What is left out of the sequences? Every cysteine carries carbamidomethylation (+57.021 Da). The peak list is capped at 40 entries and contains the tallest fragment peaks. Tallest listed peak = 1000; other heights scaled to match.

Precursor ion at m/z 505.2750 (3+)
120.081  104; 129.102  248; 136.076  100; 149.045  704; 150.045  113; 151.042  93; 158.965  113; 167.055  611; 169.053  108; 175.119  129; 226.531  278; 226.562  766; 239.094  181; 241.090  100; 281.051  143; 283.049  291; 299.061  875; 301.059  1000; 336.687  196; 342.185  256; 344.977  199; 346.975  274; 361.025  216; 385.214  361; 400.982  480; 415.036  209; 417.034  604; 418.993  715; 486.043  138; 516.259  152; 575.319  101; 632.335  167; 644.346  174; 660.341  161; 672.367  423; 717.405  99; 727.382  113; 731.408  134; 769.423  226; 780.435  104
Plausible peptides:
1. FRPDKTPPTELGR: 99%
Mods: none | Chemical formula: C67H108N20O20 | Precursor error: -1.1 ppm | Explained intensity: 17% | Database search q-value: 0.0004 | Source protein: Rab GDP dissociation inhibitor (FOMPIDRAFT_1022074, S8G0J5) | Location: 55-67 | Order taken from the database: F1-D4, T9-G12
What each peak is: 672.367 -> y(6) | 385.214 -> y(7)(2+) | 769.423 -> y(7) | 336.687 -> y(6)(2+) | 644.346 -> b(5) | 516.259 -> b(4) | 175.119 -> y(1) | 727.382 -> b(6)-H2O | 120.081 -> imm F | 575.319 -> y(5)

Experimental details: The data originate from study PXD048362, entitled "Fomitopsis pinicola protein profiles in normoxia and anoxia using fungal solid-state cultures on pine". The origin of the sample is Fomitopsis pinicola. Proteins were cut into peptides with trypsin. Instrument for these spectra: Orbitrap Exploris 480.